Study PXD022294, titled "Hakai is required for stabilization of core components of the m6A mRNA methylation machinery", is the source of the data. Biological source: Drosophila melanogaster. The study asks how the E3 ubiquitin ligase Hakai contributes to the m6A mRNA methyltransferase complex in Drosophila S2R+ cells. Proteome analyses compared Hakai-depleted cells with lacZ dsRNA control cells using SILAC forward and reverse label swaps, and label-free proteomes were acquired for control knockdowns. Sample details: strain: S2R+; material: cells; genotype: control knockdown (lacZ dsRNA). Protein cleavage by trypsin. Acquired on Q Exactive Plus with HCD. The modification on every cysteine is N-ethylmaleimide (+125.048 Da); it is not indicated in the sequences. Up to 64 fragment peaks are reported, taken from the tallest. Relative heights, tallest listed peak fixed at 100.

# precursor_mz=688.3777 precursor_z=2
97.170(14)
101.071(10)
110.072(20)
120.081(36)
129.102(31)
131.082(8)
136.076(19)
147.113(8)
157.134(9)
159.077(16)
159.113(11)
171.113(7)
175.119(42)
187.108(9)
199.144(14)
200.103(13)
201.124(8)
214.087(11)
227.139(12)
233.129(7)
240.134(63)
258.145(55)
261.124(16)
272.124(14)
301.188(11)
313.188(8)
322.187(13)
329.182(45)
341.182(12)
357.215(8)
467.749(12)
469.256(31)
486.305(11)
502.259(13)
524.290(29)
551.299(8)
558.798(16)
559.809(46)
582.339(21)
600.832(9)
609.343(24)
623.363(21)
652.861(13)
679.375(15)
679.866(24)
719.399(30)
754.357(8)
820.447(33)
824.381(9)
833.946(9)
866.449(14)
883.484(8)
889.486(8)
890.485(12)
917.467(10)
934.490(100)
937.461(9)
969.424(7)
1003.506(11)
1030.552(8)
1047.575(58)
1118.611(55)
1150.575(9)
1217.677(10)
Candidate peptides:
* ASVALNTHLFFR	near certain, 99%
Molecular formula: C64H98N18O16
Theoretical neutral mass: 1374.7408 Da
Precursor mass error: +0.0 ppm
Cleavages seen: 11 of 11
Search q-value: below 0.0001
Order not shown by the fragments: none
Peaks accounted for: H immonium = 110.072, F immonium = 120.081, a2 = 131.082, b2 = 159.077, SV-CO internal = 159.113, VA internal = 171.113, y1 = 175.119, SV internal = 187.108, b3-H2O = 240.134, b3 = 258.145, a4 = 301.188, y2 = 322.187, b4 = 329.182, y7²⁺ = 467.749, y3 = 469.256, y8²⁺ = 524.290, y9-NH3²⁺ = 551.299, y9²⁺ = 559.809, y4 = 582.339, y10-NH3²⁺ = 600.832, y10²⁺ = 609.343, y11²⁺ = 652.861, parent-H2O²⁺ = 679.375, parent-NH3²⁺ = 679.866, y5 = 719.399, y6 = 820.447, b9-H2O = 889.486, y7-NH3 = 917.467, y7 = 934.490, y8-NH3 = 1030.552, y8 = 1047.575, y9 = 1118.611, y10 = 1217.677